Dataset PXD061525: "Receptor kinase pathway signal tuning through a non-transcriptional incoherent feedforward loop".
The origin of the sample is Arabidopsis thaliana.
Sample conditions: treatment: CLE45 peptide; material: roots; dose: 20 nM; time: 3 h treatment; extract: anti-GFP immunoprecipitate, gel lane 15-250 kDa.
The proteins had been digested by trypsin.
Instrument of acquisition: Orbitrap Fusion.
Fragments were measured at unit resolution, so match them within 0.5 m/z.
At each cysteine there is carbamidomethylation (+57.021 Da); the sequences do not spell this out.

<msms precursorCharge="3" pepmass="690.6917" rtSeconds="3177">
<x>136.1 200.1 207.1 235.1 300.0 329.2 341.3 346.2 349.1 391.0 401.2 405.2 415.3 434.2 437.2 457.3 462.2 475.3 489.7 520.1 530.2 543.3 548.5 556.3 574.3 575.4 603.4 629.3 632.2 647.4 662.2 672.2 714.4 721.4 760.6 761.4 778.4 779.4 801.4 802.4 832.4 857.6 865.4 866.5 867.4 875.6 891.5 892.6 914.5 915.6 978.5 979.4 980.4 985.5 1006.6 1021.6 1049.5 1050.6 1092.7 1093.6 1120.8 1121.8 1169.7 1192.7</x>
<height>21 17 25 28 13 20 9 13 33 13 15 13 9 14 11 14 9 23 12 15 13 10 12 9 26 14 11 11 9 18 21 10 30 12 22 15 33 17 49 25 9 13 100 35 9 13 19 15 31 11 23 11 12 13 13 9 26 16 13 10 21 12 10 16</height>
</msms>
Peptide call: AYNILLDAFAISGM(ox)VEQAK
Certainty: very high, 99%
Also possible: nothing close
Calculated monoisotopic mass: 2069.0503 Da
Mass error: +1.4 ppm
Bond coverage: 11 of 18
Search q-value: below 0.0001
Observed mass: 2069.053 Da
Peaks accounted for:
346.2  y3
475.3  y4
574.3  y5
721.4  y6
778.4  y7
865.4  y8
978.5  y9
489.7  y9²⁺
1049.5  y10
235.1  b2
349.1  b3
462.2  b4
1021.6  b9
1092.7  b10
603.4  b11²⁺
200.1  y2-H2O
329.2  y3-NH3
457.3  y4-H2O
556.3  y5-H2O
207.1  a2
434.2  a4
136.1  immonium Y
779.4  y7+i
866.5  y8+i
979.4  y9+i
1050.6  y10+i
1093.6  b10+i